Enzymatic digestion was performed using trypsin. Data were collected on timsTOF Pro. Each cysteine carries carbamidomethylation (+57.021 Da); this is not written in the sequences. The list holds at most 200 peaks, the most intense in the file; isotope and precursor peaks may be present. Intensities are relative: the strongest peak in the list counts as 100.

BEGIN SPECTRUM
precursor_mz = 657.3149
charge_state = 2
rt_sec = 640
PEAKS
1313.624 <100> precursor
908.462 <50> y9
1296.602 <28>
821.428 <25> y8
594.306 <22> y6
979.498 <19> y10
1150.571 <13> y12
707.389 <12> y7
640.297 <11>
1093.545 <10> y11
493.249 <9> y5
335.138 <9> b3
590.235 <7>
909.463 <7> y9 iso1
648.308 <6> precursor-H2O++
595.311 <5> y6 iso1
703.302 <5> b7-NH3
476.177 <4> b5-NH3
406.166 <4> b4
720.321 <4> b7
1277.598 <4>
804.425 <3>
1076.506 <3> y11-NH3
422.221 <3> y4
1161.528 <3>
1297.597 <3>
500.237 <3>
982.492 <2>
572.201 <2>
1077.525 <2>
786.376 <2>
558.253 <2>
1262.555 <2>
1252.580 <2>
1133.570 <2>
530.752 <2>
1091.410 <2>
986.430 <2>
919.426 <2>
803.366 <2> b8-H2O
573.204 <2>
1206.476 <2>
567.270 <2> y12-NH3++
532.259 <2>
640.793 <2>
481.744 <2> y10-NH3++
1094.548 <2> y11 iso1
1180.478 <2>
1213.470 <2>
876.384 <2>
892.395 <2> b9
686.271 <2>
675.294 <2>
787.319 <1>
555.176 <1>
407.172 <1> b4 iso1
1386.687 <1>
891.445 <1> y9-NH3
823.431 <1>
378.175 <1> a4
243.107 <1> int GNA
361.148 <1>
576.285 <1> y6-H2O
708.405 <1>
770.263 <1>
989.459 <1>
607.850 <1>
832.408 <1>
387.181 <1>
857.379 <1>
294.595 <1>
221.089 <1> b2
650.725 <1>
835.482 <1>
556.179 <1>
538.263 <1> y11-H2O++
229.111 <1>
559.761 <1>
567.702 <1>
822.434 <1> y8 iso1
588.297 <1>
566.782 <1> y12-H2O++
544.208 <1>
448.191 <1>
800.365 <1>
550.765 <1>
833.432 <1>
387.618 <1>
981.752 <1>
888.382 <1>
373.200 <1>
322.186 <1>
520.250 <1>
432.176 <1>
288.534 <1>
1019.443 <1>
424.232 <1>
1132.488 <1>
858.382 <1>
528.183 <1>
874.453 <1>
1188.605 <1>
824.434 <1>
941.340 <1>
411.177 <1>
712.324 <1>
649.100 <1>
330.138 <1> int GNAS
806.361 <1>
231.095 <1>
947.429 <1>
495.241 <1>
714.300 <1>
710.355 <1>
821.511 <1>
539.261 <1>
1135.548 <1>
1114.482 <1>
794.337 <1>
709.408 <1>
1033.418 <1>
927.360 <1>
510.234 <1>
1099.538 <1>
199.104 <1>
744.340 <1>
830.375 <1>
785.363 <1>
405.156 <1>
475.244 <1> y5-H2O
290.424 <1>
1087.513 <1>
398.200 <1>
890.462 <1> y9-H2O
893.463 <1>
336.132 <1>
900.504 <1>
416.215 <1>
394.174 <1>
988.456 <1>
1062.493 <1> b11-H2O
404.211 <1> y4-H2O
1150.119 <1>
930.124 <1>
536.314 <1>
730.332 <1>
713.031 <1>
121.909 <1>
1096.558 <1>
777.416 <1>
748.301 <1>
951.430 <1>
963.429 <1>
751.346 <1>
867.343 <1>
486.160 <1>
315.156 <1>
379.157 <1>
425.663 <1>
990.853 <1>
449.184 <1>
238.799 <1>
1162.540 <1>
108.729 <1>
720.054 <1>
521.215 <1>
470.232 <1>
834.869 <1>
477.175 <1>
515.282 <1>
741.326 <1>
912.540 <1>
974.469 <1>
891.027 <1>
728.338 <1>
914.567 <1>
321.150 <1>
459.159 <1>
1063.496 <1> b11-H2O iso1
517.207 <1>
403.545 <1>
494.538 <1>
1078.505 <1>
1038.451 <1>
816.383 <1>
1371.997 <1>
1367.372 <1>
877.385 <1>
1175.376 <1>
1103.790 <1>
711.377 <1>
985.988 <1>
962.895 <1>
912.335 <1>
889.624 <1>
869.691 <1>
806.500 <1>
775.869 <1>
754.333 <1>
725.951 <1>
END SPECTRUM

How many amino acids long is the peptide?
The peptide is 13 residues long.

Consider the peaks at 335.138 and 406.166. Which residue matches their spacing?
Peak-to-peak difference 71.028; matches alanine (A), residue mass 71.037.

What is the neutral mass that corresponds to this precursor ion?
Using (m/z − 1.00728) × 2, the mass is 1312.615 Da.

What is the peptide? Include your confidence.
YGNASNLTASTSK
P(correct): 99%

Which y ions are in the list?
y4, y5, y6, y7, y8, y9, y10, y11 and y12.

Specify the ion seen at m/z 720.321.
The ion b7 gives the peak at m/z 720.321; it corresponds to the first 7 residues (YGNASNL), charge 1+.

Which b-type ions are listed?
b2, b3, b4, b7 and b9.